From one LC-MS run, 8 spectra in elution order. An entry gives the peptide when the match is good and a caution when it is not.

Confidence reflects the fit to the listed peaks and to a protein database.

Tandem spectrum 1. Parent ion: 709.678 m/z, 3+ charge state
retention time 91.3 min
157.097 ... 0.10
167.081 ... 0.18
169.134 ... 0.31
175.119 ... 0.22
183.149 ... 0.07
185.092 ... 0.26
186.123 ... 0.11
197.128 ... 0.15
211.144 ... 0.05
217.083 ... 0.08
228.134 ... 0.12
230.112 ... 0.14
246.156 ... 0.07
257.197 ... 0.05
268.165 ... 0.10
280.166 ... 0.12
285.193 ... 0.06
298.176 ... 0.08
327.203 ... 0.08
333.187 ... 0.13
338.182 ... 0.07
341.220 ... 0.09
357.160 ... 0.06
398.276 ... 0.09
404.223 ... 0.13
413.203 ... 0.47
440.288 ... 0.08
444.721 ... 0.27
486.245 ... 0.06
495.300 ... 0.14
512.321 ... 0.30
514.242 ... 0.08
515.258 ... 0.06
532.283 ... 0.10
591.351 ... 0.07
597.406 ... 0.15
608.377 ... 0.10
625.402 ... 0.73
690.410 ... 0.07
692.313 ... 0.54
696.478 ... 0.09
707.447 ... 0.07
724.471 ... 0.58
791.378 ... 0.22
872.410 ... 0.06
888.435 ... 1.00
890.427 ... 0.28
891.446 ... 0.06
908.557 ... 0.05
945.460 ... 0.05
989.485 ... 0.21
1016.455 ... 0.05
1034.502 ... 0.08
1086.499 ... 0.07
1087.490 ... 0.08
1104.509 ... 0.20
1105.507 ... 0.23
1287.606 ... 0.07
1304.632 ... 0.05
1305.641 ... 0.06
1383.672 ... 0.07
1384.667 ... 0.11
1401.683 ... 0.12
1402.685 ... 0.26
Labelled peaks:
| m/z | ion |
|---|---|
| 175.119 | y1+ +R |
| 246.156 | y2+ +A |
| 1034.502 | y10+ |
| 230.112 | b2+ +TQ |
Likeliest peptide: TQLQWAIDHGGDDYAPLAR
Confidence: 60%
Lower-ranked matches: anything else (prob. 40%)

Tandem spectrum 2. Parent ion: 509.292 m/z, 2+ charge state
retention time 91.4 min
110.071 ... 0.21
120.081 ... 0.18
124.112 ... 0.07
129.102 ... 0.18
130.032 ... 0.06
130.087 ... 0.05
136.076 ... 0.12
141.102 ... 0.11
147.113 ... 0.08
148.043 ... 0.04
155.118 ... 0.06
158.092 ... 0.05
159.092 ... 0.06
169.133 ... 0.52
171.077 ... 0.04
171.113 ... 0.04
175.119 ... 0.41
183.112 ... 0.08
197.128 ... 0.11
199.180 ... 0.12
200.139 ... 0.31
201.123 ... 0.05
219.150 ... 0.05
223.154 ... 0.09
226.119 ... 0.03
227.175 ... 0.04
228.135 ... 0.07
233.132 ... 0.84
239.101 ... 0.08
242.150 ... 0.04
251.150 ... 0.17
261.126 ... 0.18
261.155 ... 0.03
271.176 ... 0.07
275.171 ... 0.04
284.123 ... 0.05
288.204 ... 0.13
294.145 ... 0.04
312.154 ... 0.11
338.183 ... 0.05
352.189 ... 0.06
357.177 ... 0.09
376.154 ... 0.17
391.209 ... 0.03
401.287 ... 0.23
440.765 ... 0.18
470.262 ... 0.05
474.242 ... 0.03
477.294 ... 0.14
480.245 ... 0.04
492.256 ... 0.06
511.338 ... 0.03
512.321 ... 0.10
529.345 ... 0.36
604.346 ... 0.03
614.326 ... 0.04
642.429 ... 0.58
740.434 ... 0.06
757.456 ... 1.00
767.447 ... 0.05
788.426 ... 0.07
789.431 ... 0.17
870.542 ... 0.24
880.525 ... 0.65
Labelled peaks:
| m/z | ion |
|---|---|
| 175.119 | y1+ +R |
| 288.204 | y2+ +L |
| 401.287 | y3+ +L |
| 529.345 | y4+ +Q |
| 642.429 | y5+ +I |
| 757.456 | y6+ +D |
| 870.542 | y7+ +L |
| 261.126 | b2+ +M[Oxidation]L |
| 376.154 | b3+ +D |
| 158.092 | y1-NH3+ |
| 271.176 | y2-NH3+ |
| 511.338 | y4-H2O+ |
| 512.321 | y4-NH3+ |
| 740.434 | y6-NH3+ |
| 197.128 | b2-CH4SO+ |
| 312.154 | b3-CH4SO+ |
| 233.132 | a2+ |
| 477.294 | precursor-CH4SO++ |
| 199.180 | LL-CO internal |
| 227.175 | LL internal |
| 242.150 | IQ internal |
| 357.177 | DIQ internal |
| 470.262 | LDIQ internal |
Likeliest peptide: M[Oxidation]LDIQLLR
Confidence: 99%
Cleavages seen: 7 of 7; Organism: Cupriavidus metallidurans

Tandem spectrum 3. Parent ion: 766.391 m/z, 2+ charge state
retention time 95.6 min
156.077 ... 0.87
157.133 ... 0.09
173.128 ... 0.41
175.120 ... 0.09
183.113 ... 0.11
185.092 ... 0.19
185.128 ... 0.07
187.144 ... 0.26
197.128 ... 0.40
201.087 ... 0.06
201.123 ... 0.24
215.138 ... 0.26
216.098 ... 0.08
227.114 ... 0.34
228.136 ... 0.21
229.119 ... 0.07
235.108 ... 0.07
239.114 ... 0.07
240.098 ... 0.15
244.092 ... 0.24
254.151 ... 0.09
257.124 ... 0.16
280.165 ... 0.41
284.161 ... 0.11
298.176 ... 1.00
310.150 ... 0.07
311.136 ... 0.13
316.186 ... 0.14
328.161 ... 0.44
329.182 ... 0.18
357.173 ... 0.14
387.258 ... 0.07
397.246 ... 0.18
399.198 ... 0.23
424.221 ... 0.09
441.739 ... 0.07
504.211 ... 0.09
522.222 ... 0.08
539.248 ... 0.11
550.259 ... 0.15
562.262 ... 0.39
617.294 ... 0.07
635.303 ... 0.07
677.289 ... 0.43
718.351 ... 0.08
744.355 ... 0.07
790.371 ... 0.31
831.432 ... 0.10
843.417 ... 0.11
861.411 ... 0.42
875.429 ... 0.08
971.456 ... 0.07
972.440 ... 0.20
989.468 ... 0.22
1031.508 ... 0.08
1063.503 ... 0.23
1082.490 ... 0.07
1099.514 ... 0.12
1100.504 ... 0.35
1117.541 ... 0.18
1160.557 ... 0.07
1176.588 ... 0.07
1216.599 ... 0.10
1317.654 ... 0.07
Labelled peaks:
| m/z | ion |
|---|---|
| 744.355 | y6+ |
| 843.417 | y7+ +V |
| 1063.503 | y9+ +GY |
| 1176.588 | y10+ +I |
| 228.136 | b2+ +LN |
| 201.123 | y2-NH3+ |
| 989.468 | y8-NH3+ |
Likeliest peptide: LNGAIGYVEYAYAK
Confidence: 90%
Cleavages seen: 5 of 13; Organism: Cupriavidus metallidurans

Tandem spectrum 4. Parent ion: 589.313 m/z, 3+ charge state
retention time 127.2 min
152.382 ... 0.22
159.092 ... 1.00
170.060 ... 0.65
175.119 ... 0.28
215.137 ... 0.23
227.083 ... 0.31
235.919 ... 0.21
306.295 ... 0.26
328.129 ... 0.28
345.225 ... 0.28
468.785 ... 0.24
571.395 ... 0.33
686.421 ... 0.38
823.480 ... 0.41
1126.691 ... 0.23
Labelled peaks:
| m/z | ion |
|---|---|
| 175.119 | y1+ +R |
| 345.225 | y3+ +LG |
| 571.395 | y5+ +IL |
| 686.421 | y6+ +D |
| 823.480 | y7+ +H |
| 468.785 | y8++ +L |
| 159.092 | immonium W |
Likeliest peptide: WGELNTELHDILLGR
Confidence: 90%
Cleavages seen: 6 of 14; Organism: Cupriavidus metallidurans

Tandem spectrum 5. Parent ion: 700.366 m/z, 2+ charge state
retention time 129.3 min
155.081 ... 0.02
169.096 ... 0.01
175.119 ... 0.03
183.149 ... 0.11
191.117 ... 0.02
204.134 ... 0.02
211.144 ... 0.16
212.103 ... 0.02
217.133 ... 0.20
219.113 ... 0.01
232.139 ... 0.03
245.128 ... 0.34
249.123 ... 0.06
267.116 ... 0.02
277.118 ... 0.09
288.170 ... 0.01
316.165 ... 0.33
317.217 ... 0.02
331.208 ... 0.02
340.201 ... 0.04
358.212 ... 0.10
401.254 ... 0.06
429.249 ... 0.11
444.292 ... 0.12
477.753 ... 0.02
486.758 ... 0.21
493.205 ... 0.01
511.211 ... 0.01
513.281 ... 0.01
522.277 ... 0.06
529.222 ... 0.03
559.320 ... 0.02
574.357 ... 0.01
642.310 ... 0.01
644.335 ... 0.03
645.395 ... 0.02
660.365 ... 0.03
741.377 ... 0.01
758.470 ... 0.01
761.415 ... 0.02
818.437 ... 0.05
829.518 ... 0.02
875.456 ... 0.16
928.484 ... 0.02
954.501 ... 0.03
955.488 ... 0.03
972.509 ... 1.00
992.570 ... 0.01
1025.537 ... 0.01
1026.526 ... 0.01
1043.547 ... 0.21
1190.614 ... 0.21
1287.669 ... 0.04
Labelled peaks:
| m/z | ion |
|---|---|
| 204.134 | y2+ +GK |
| 317.217 | y3+ +I |
| 574.357 | y6+ +ASV |
| 645.395 | y7+ +A |
| 758.470 | y8+ +L |
| 829.518 | y9+ +A |
| 992.570 | y10+ +Y |
| 277.118 | b2+ +FE |
| 249.123 | a2+ |
Likeliest peptide: FEMYALAASVIGK
Confidence: 90%
Cleavages seen: 8 of 12; Organism: Cupriavidus metallidurans

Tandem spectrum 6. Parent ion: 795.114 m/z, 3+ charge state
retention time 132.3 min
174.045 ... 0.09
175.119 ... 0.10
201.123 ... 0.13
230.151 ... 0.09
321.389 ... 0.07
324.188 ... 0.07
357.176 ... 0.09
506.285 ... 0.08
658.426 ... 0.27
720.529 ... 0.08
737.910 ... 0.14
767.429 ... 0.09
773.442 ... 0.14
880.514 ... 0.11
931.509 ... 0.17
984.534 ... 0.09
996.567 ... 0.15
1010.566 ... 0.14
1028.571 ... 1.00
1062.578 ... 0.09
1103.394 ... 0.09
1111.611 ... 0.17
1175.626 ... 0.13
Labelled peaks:
| m/z | ion |
|---|---|
| 175.119 | y1+ +R |
| 658.426 | y6+ |
| 773.442 | y7+ +D |
| 931.509 | y9+ +GT |
| 1028.571 | y10+ +P |
| 1175.626 | y11+ +M[Oxidation] |
| 230.151 | b2+ +TK |
| 996.567 | b9+ |
| 1010.566 | y10-H2O+ |
| 506.285 | y10-NH3++ |
| 1111.611 | y11-CH4SO+ |
| 201.123 | TV internal |
| 357.176 | LQD internal |
Likeliest peptide: TKPTVILQDLVM[Oxidation]PGTDGLTLVR
Confidence: 90%
Cleavages seen: 8 of 21; Organism: Cupriavidus metallidurans

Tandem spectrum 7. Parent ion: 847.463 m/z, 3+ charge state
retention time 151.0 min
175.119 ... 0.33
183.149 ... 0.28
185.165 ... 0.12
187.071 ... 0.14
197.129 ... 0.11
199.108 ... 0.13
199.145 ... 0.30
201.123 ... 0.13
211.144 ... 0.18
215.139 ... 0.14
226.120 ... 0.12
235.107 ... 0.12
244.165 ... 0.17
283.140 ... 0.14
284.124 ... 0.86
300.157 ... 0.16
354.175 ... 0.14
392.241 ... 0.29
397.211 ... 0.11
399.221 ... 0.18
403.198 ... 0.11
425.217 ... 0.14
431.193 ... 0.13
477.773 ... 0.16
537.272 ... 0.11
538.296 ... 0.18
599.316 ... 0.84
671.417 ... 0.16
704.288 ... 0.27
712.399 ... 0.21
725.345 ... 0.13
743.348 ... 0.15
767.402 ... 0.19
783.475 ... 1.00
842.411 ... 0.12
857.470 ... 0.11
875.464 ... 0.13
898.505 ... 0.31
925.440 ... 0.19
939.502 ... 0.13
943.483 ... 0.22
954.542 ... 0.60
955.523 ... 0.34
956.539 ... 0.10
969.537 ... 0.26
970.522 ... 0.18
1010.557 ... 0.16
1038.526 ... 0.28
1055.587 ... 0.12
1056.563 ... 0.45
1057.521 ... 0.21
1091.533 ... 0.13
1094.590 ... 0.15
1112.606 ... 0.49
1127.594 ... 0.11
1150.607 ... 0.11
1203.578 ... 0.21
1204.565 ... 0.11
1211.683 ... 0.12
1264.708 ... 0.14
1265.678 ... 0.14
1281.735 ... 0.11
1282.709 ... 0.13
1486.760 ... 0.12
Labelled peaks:
| m/z | ion |
|---|---|
| 175.119 | y1+ +R |
| 671.417 | y6+ |
| 857.470 | y8+ +AD |
| 954.542 | y9+ +P |
| 477.773 | y9++ |
| 1055.587 | y10+ +T |
| 1112.606 | y11+ +G |
| 1211.683 | y12+ +V |
| 1282.709 | y13+ +A |
| 199.145 | b2+ +VV |
| 399.221 | b4+ +EA |
| 1094.590 | y11-H2O+ |
| 1264.708 | y13-H2O+ |
| 1265.678 | y13-NH3+ |
| 955.523 | y19-H2O++ |
| 1127.594 | b11-H2O+ |
| 284.124 | PAD internal |
| 300.157 | VEA internal |
| 397.211 | PADL internal |
Likeliest peptide: VVEALTAQGFEIAVGTPADLGNLVR
Confidence: 90%
Cleavages seen: 10 of 24; Organism: Cupriavidus metallidurans

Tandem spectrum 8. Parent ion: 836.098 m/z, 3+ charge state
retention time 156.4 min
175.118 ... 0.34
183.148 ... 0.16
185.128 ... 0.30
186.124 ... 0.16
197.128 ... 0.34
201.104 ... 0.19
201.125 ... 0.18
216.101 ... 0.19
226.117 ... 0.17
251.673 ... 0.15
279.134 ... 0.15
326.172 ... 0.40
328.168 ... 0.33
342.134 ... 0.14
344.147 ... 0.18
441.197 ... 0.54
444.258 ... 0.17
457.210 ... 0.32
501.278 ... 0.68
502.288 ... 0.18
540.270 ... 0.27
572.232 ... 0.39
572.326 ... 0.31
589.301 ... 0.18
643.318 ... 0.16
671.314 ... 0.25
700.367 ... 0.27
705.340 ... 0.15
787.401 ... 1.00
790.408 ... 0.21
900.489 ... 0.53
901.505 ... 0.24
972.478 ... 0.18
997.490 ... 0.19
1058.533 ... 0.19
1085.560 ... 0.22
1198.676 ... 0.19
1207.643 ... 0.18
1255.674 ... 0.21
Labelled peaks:
| m/z | ion |
|---|---|
| 175.118 | y1+ +R |
| 444.258 | y4+ +PTA |
| 501.278 | y5+ +G |
| 572.326 | y6+ +A |
| 700.367 | y7+ +Q |
| 787.401 | y8+ +S |
| 900.489 | y9+ +I |
| 185.128 | b2+ +AI |
| 226.117 | AGP internal |
Likeliest peptide: AILSYIEEAFDGPSLISQAGPTAR
Confidence: 90%
Cleavages seen: 8 of 23; Organism: Cupriavidus metallidurans

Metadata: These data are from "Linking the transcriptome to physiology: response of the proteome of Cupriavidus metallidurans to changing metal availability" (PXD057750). organism=Cupriavidus metallidurans CH34. Cupriavidus metallidurans CH34 and its plasmid-free derivative AE104 were challenged with a toxic metal mix or starved of metals with EDTA and compared with untreated controls. Label-free bottom-up proteomics measured the proteome changes after 3 hours (1.5 cell duplications), in soluble and membrane fractions. Proteins were subjected to digestion with trypsin. Which instrument and fragmentation? Orbitrap Exploris 480 and HCD.